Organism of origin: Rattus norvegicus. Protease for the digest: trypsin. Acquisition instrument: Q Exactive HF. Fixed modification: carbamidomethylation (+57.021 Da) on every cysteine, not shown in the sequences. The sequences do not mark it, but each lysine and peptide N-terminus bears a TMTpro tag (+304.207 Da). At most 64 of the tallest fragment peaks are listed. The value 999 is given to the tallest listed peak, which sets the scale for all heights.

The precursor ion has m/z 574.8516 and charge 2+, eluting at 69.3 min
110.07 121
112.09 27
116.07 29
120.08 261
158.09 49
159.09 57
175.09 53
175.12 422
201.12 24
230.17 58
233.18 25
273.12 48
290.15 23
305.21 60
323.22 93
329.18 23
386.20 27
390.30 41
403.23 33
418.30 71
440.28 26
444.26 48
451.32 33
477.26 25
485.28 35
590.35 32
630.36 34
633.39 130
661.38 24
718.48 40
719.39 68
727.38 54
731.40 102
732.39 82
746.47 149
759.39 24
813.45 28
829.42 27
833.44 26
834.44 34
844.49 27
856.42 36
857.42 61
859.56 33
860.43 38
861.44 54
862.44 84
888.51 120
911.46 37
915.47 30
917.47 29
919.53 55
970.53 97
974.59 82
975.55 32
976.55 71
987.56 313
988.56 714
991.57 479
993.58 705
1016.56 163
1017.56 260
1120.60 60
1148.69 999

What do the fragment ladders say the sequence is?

Precursor m/z 574.8516 at 2+ works out to 1147.689 Da neutral mass.

Start at 19.018 (water plus a proton) and follow the y series from the C-terminus:
y1 175.12: +156.10 = R
y2 290.15: +115.03 = D
y3 403.23: +113.08 = L/I
y ion 630.36: +227.13 = perhaps A + R, or L/I + N, or Q + V (order unknown)
y ion 731.40: +101.04 = T
End of the y ladder to MH+: 417.30 = L/I with the terminal +304.21

Reading from the N-terminal end, the b series starts at a proton (1.007):
b1 418.30: +417.29 = L/I with the terminal +304.21
b ion 633.39: +215.09 = perhaps N + T, or Q + S (order unknown)
b ion 746.47: +113.08 = L/I
b ion 859.56: +113.09 = L/I
b ion 974.59: +115.03 = D
What is left from the last b ion to MH+ less water: 156.10 = R

Given the precursor mass, the b ion at 633.39 and the y ion at 630.36 break bonds that are 114.05 apart: possibly N, or G + G

The steps fix LT(114.05 Da)LLDR, where a mass stands for residues that they leave open. Mass does not tell L from I, so L stands for either.

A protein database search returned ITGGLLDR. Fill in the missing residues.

The gap of 114.05 is GG, calculated 114.043.
Its calculated mass is 1147.689 Da, and the precursor gives 1147.689.

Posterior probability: 0.99
Peaks accounted for: 175.12 [y1]; 290.15 [y2]; 403.23 [y3]; 630.36 [y6]; 731.40 [y7]; 418.30 [b1]; 633.39 [b4]; 746.47 [b5]; 859.56 [b6]; 974.59 [b7]; 158.09 [y1-17]; 273.12 [y2-17]; 386.20 [y3-17]; 390.30 [a1]; 718.48 [a5]; 1148.69 [parent]; 112.09 [imm. R-17]; 305.21 [tag ion]